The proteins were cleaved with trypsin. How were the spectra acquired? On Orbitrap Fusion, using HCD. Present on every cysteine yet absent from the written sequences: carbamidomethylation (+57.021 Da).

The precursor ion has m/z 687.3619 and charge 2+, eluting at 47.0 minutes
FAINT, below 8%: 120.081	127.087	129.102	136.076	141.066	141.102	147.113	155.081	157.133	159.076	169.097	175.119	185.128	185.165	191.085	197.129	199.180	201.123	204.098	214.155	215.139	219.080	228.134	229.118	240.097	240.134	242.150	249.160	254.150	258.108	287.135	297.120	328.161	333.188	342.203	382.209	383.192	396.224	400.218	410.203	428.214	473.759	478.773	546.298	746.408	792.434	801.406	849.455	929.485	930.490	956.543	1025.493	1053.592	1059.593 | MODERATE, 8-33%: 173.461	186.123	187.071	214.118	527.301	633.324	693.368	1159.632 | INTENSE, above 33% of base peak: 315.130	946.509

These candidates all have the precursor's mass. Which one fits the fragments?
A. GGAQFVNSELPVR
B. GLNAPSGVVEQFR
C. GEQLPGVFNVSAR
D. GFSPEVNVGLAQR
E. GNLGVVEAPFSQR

Choose C, GEQLPGVFNVSAR. b and y ion matches: 1 for A, 1 for B, 12 for C, 1 for D and 1 for E.

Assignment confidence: 99%
Identified fragments: 120.081 (imm F); 127.087 (internal PG-CO); 155.081 (internal PG); 159.076 (a2); 175.119 (y1); 186.123 (internal NV-CO); 187.071 (b2); 214.118 (internal NV); 214.155 (internal QL-CO); 240.097 (internal EQ-H2O); 242.150 (internal QL); 254.150 (internal PGV); 258.108 (internal EQ); 287.135 (a3); 297.120 (b3-H2O); 315.130 (b3); 333.188 (y3); 396.224 (internal QLPG); 400.218 (a4); 410.203 (b4-H2O); 428.214 (b4); 473.759 (y9^2); 546.298 (y5); 693.368 (y6); 792.434 (y7); 849.455 (y8); 929.485 (y9-NH3); 930.490 (y9-NH3 M+1); 946.509 (y9); 1059.593 (y10)